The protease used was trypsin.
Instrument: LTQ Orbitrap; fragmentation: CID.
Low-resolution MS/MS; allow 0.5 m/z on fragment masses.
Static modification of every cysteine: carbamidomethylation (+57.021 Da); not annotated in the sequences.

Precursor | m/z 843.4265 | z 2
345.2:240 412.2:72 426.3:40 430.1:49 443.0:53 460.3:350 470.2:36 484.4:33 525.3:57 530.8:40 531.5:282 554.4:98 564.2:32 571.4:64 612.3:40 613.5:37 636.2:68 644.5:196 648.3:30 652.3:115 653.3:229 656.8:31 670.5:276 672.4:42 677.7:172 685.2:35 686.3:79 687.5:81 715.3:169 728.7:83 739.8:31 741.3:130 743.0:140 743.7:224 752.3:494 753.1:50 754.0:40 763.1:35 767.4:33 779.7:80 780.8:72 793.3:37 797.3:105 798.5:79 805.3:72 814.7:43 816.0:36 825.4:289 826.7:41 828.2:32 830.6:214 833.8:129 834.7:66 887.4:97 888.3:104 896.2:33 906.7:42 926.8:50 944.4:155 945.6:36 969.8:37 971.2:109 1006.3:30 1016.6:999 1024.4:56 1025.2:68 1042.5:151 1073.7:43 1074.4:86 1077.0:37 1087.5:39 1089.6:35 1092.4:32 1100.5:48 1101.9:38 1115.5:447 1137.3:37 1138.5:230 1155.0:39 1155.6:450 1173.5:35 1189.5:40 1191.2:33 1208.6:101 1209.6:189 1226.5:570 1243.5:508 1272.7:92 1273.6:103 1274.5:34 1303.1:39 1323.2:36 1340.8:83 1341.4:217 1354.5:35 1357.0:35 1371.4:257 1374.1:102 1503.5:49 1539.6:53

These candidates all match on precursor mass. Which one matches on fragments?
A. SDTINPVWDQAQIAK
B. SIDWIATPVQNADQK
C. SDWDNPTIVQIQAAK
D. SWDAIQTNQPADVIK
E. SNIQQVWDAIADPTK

Option E. Matches (b and y ions) = 4 for A, 3 for B, 5 for C, 5 for D and 21 for E.

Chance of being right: 99%
Identified fragments:
y3	345.2
b4-NH3	426.3
y4	460.3
b5-NH3	554.4
b5	571.4
y6	644.5
b6-H2O	652.3
b6-NH3	653.3
b6	670.5
y7	715.3
y13++	743.0
y8	830.6
y9	1016.6
b9-H2O	1024.4
b9	1042.5
y10	1115.5
b10-NH3	1138.5
b10	1155.6
b11-H2O	1208.6
b11-NH3	1209.6
b11	1226.5
y11	1243.5
b12	1341.4